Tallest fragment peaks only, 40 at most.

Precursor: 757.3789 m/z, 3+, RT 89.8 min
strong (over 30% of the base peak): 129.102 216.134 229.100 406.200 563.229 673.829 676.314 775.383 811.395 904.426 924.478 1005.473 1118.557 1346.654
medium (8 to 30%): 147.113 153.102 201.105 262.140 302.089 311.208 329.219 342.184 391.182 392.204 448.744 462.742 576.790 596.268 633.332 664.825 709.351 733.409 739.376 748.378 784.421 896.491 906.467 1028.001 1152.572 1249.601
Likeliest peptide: SKLTEDHIPMLTEVLGDEDK
Confidence: very strong
PTMs: none; Error: +0.0 ppm; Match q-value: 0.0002; Neutral mass: 2269.115 Da; Stretches of unproven order: S1-K2, T4-H7, G16-D17
Peak annotations: 147.113: y1; 262.140: y2; 391.182: y3; 563.229: y5; 676.314: y6; 775.383: y7; 904.426: y8; 1005.473: y9; 1118.557: y10; 1249.601: y11; 1346.654: y12; 673.829: y12^2; 1028.001: y18^2; 216.134: b2; 329.219: b3; 811.395: b7; 406.200: b7^2; 924.478: b8; 462.742: b8^2; 1152.572: b10; 576.790: b10^2; 633.332: b11^2; 748.378: b13^2; 129.102: y1-H2O; 664.825: y12-H2O^2; 311.208: b3-H2O; 906.467: b8-H2O; 739.376: b13-H2O^2; 201.105: internal PM-CO; 229.100: internal PM; 342.184: internal IPM

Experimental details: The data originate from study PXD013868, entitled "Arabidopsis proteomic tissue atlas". The sample under study is from Arabidopsis thaliana. Experimental condition: strain: Columbia-0; genotype: wild type. The protease here was trypsin. Mass spectrometer Q Exactive HF, fragmentation HCD.